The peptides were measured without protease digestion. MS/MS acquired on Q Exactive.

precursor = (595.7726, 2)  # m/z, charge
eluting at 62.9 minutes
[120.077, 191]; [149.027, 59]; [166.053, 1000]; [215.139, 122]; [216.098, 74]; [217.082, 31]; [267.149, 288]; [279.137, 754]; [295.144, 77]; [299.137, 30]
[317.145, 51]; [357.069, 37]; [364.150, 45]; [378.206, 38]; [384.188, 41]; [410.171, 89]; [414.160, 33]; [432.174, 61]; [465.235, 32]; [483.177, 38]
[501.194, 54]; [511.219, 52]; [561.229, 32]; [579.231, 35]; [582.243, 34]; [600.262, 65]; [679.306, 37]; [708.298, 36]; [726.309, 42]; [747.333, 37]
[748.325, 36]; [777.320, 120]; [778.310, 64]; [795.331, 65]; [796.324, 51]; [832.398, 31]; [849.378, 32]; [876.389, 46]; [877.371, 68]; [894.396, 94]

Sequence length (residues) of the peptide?
10 residues in total.

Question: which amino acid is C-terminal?
Methionine [M].

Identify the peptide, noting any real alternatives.
FFDTNTSVLM(+15.99)
Assignment confidence: 0.99

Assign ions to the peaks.
y1 166.05
y2-CH4SO 215.14
internal-TN 216.10
internal-DT 217.08
a2 267.15
y2 279.14
b2 295.14
internal-TNT-H2O 299.14
internal-TNT 317.15
internal-FDT 364.15
y3 378.21
b3 410.17
internal-DTNT 432.17
y4 465.24
b4 511.22
b6-H2O 708.30
b6 726.31
b7-H2O 795.33
b8-H2O 894.40